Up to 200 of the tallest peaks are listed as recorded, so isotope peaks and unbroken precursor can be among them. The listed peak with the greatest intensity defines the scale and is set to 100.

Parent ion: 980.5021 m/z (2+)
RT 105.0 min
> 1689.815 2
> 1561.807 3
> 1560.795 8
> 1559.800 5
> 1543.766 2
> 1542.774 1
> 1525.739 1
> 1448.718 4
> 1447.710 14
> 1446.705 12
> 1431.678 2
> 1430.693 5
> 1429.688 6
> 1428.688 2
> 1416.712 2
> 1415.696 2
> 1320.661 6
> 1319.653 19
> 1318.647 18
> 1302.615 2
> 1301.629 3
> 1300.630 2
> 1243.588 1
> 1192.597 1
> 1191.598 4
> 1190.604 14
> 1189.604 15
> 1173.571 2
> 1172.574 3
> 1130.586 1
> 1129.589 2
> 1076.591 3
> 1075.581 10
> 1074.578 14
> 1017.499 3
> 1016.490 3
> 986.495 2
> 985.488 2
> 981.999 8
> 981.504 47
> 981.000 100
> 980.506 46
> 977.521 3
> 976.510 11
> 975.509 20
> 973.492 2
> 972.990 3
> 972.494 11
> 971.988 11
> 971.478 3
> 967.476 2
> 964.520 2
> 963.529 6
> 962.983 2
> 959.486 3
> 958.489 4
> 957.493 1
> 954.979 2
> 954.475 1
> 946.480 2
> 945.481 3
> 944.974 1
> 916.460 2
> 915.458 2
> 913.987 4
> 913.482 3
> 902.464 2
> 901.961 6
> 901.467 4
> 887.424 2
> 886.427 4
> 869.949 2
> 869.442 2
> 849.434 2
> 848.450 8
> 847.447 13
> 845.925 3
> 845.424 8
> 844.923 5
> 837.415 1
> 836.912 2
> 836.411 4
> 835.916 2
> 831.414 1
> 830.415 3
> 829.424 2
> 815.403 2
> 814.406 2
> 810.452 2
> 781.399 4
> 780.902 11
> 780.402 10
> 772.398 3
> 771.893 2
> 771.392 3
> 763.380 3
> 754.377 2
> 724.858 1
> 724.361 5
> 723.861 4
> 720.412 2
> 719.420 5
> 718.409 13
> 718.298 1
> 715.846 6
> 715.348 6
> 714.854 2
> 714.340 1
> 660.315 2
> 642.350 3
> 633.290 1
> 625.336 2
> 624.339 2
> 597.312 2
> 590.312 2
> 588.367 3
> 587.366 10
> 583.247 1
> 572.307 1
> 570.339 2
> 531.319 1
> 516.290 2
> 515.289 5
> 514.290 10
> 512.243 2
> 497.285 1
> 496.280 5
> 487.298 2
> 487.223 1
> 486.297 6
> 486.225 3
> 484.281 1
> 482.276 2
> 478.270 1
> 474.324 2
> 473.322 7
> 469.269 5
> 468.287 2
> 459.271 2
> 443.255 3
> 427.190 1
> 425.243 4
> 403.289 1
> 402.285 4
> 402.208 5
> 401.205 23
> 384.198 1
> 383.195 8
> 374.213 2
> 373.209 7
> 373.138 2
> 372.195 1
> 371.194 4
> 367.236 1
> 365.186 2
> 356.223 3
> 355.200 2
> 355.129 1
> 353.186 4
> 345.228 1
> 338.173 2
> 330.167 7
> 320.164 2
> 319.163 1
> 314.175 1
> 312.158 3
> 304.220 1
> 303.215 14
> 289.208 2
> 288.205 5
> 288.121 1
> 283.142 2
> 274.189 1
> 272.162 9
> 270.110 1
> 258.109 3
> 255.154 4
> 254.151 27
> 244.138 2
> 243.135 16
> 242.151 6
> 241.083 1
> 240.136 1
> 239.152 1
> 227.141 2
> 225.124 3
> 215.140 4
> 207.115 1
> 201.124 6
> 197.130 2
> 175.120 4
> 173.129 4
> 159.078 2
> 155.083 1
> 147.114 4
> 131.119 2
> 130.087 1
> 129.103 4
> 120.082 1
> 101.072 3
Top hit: ASLELQEDVQEMNAVRK, 99%
Mods: none | Formula: C81H138N24O30S | Calculated mass: 1958.9731 Da | Explained intensity: 85% | Backbone bonds with an ion: 16 of 16 | Source protein: 5-aminolevulinate synthase, non-specific, mitochondrial (ALAS1, P13196) | Residues: 126-142 | Taxon: Homo sapiens | Measured neutral mass: 1958.990 Da | Residues whose order the peaks leave open: none
Matched peaks:
mz,ion
101.072,Imm-Q
129.103,y1-H2O
130.087,y1-NH3
147.114,y1
159.078,b2
173.129,internal SL-CO
201.124,internal SL
215.140,internal LE-CO
225.124,internal LE-H2O
242.151,internal LQ
243.135,internal LE
244.138,internal LE 13C
254.151,b3-H2O
255.154,b3-H2O 13C
258.109,internal QE
272.162,b3
303.215,y2
304.220,y2 13C
312.158,internal SLE-H2O
330.167,internal SLE
353.186,internal ELQ-H2O
355.129,internal QED-H2O
371.194,internal ELQ
372.195,internal ELQ 13C
373.138,internal QED
373.209,a4
374.213,a4 13C
383.195,b4-H2O
384.198,b4-H2O 13C
401.205,b4
402.208,b4 13C
402.285,y3
403.289,y3 13C
443.255,internal SLEL
473.322,y4
474.324,y4 13C
484.281,internal LELQ
486.225,internal LQED
486.297,a5
487.298,a5 13C
496.280,b5-H2O
497.285,b5-H2O 13C
514.290,b5
515.289,b5 13C
516.290,b5 13C2
570.339,y5-NH3
587.366,y5
588.367,y5 13C
624.339,b6-H2O
642.350,b6
714.854,y12-H2O++
715.348,y12-NH3++
715.846,y12-NH3++ 13C
718.409,y6
723.861,y12++
724.361,y12++ 13C
724.858,y12++ 13C2
771.392,b7
772.398,b7 13C
780.402,y13++
780.902,y13++ 13C
781.399,y13++ 13C2
830.415,y7-NH3
831.414,y7-NH3 13C
835.916,y14-H2O++
836.411,y14-NH3++
836.912,y14-NH3++ 13C
837.415,y14-NH3++ 13C2
844.923,y14++
845.424,y14++ 13C
845.925,y14++ 13C2
847.447,y7
848.450,y7 13C
886.427,b8
887.424,b8 13C
901.467,y15++
901.961,y15++ 13C
902.464,y15++ 13C2
944.974,y16++
957.493,y8-H2O
958.489,y8-NH3
959.486,y8-NH3 13C
967.476,b9-H2O
971.988,prec-NH3++
972.494,prec-NH3++ 13C
972.990,prec-NH3++ 13C2
973.492,prec-NH3++ 13C3
975.509,y8
976.510,y8 13C
977.521,y8 13C2
980.506,prec++
981.000,prec++ 13C
981.504,prec++ 13C2
981.999,prec++ 13C3
985.488,b9
986.495,b9 13C
1074.578,y9
1075.581,y9 13C
1076.591,y9 13C2
1172.574,y10-NH3
1173.571,y10-NH3 13C
1189.604,y10
1190.604,y10 13C
1191.598,y10 13C2
1192.597,y10 13C3
1300.630,y11-H2O
1301.629,y11-NH3
1318.647,y11
1319.653,y11 13C
1320.661,y11 13C2
1428.688,y12-H2O
1429.688,y12-NH3
1430.693,y12-NH3 13C
1446.705,y12
1447.710,y12 13C
1448.718,y12 13C2
1542.774,y13-NH3
1559.800,y13
1560.795,y13 13C
1561.807,y13 13C2

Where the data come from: organism=Homo sapiens. Sample conditions: method: Q Exactive, LC-MS/MS. Digestion was done with trypsin. For these spectra the fragmentation method was HCD.